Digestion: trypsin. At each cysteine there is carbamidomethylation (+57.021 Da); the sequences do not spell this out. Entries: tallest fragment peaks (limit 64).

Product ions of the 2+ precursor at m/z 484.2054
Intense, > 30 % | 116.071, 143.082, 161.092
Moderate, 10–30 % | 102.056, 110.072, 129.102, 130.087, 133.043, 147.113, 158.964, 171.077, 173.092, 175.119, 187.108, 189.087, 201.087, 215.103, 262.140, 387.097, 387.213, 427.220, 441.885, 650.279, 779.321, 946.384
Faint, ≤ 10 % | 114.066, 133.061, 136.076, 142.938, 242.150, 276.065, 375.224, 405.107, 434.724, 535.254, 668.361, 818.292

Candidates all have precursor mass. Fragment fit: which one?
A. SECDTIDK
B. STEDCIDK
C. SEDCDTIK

The answer is STEDCIDK, option B. Matched b and y ions: 3 for A, 7 for B and 1 for C.

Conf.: very strong
Labelled peaks:
102.056 imm. E
129.102 y1-H2O
130.087 y1-NH3
133.043 imm. C(cam)
147.113 y1
161.092 a2
171.077 b2-H2O
189.087 b2
262.140 y2
375.224 y3
387.097 internal EDC-H2O
405.107 internal EDC
535.254 y4
650.279 y5
779.321 y6